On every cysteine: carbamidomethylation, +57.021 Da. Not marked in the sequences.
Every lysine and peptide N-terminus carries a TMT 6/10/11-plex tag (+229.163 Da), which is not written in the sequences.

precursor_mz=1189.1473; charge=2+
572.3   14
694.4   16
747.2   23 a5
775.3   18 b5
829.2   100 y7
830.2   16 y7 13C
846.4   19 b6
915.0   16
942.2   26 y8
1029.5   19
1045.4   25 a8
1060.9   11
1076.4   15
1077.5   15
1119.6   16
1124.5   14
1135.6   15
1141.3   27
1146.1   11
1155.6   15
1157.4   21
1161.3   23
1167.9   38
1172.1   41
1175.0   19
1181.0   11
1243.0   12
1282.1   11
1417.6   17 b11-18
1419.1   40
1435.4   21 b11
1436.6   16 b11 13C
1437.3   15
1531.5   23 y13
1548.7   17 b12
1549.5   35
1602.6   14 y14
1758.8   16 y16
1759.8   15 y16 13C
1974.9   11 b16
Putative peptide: LFEGVAINNTFLPSQNDLR
Confidence: 0.90
Modified residues: only the fixed ones; Molecular formula: C104[13C]4H170N27[15N]O32; Calculated monoisotopic mass: 2376.2640 Da; Bonds covered: 6 of 18; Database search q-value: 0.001; Protein: DNA repair and recombination protein RAD54B (RAD54B, Q9Y620); Protein positions: 43-61; Taxon: Homo sapiens; Residues whose order the peaks leave open: L1-E3, G4-V5, I7-F11, P13-N16, D17-R19

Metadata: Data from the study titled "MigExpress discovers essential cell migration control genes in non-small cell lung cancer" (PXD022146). Biological source: Homo sapiens. Sample details: material: cultured cells (cell lysate); medium: RPMI with 10% FBS. For digestion, trypsin was used. Fragmentation by CID; spectra measured on Orbitrap Fusion Lumos. Expect fragment mass errors of up to 0.5 m/z.